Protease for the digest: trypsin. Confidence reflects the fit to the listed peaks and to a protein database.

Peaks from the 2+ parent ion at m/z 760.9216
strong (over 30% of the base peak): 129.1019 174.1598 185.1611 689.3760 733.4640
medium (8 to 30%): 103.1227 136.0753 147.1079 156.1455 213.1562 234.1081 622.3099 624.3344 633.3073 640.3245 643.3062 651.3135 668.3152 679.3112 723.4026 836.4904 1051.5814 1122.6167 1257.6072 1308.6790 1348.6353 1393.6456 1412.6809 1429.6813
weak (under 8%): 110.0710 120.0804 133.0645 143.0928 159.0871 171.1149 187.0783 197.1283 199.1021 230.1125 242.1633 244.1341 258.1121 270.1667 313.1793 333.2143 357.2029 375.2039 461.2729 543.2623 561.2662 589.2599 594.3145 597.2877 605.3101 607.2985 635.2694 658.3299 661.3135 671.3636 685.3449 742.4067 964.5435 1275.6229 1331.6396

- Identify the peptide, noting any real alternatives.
  LVGEASQLVYQSVK, 99%

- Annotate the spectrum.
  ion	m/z
y3	333.2143
y4	461.2729
y5	624.3344
y6	723.4026
y7	836.4904
y8	964.5435
y9	1051.5814
y10	1122.6167
y12	1308.6790
b2	213.1562
b7	685.3449
y1-18	129.1019
y5-17	607.2985
b7-17	668.3152
imm Y	136.0753

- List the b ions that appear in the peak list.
  b2 and b7.

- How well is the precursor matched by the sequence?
  The error is +2.7 ppm relative to the theoretical m/z of 760.9196.

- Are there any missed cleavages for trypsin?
  It has none.

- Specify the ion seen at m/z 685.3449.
  The peak at m/z 685.3449 is b7: the first 7 residues (LVGEASQ), charge 1+.